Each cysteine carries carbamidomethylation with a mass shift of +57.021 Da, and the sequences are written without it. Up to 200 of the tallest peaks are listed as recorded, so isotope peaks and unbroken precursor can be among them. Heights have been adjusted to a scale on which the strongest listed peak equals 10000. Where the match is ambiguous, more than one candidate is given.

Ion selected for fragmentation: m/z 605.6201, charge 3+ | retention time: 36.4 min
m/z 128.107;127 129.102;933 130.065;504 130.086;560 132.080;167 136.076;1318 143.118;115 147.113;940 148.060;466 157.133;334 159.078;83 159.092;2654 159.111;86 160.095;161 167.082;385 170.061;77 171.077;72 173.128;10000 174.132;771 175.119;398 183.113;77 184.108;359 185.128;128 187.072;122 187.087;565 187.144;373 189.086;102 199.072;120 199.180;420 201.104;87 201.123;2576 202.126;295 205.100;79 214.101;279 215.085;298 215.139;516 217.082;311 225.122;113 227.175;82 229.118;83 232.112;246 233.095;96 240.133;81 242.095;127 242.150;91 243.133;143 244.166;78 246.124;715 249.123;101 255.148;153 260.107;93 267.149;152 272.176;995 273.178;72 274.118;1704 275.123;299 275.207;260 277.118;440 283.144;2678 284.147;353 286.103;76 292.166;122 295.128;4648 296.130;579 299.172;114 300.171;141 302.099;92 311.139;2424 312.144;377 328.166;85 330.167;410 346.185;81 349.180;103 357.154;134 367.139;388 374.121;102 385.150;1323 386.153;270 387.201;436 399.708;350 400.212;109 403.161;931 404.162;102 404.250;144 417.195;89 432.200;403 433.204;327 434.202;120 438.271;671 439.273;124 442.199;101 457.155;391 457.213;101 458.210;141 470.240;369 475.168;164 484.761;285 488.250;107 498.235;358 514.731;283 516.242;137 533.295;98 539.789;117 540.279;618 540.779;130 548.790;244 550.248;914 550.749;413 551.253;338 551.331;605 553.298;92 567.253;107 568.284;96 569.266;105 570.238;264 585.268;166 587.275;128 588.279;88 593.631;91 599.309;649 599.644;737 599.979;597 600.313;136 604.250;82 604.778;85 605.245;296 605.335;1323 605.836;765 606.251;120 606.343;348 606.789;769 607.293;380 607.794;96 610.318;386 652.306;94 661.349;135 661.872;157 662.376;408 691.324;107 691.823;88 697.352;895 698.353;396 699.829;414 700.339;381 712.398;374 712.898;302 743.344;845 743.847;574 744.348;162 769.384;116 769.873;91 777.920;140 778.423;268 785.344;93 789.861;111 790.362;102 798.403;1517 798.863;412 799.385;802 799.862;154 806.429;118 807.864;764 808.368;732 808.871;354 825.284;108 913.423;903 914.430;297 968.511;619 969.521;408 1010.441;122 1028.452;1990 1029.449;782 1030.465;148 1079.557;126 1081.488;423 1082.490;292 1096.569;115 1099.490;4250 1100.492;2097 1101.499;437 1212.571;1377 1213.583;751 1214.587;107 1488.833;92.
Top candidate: SLESWIADDTSGDYKK
Confidence in the match: confident
Modifications: none
Precursor error: +0.8 ppm
Matched intensity: 61%
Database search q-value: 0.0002
Order not fixed by the main ion series: S1-L2
Ion assignments: 129.102 [y1-18] | 130.086 [y1-17] | 136.076 [Imm-Y] | 147.113 [y1] | 157.133 [int. IA-28] | 159.078 [int. AD-28] | 159.092 [Imm-W] | 160.095 [Imm-W isotope] | 171.077 [int. TS-18] | 173.128 [a2] | 174.132 [a2 isotope] | 183.113 [b2-18] | 185.128 [int. IA] | 187.072 [int. AD] | 189.086 [int. TS] | 199.072 [int. ES-18] | 201.123 [b2] | 202.126 [b2 isotope] | 215.139 [int. LE-28] | 217.082 [int. ES] | 225.122 [int. LE-18] | 243.133 [int. LE] | 246.124 [int. SW-28] | 272.176 [int. WI-28] | 273.178 [int. WI-28 isotope] | 274.118 [int. SW] | 275.123 [int. SW isotope] | 275.207 [y2] | 292.166 [int. YK] | 300.171 [int. WI] | 302.099 [int. ADD] | 330.167 [b3] | 349.180 [y6^2+] | 385.150 [int. ESW-18] | 386.153 [int. ESW-18 isotope] | 387.201 [int. SWI] | 399.708 [y7^2+] | 400.212 [y7^2+ isotope] | 403.161 [int. ESW] | 404.162 [int. ESW isotope] | 417.195 [b4] | 438.271 [y3] | 439.273 [y3 isotope] | 457.213 [y8^2+] | 514.731 [y9^2+] | 516.242 [int. LESW] | 550.248 [y10^2+] | 550.749 [y10^2+ isotope] | 551.253 [y10^2+ 2nd isotope] | 553.298 [y4] | 585.268 [b5-18] | 610.318 [y5] | 691.324 [y12-17^2+] | 691.823 [y12-17^2+ isotope] | 697.352 [y6] | 698.353 [y6 isotope] | 699.829 [y12^2+] | 743.344 [y13^2+] | 743.847 [y13^2+ isotope] | 744.348 [y13^2+ 2nd isotope] | 769.384 [b7-18] | 798.403 [y7] | 798.863 [y14-18^2+] | 807.864 [y14^2+] | 808.368 [y14^2+ isotope] | 808.871 [y14^2+ 2nd isotope] | 913.423 [y8] | 914.430 [y8 isotope] | 1010.441 [y9-18] | 1028.452 [y9] | 1029.449 [y9 isotope] | 1081.488 [y10-18] | 1082.490 [y10-18 isotope] | 1099.490 [y10] | 1100.492 [y10 isotope] | 1101.499 [y10 2nd isotope] | 1212.571 [y11] | 1213.583 [y11 isotope] | 1214.587 [y11 2nd isotope]

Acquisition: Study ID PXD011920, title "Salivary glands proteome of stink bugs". The digesting enzyme was trypsin. MS/MS acquired on Q Exactive Plus.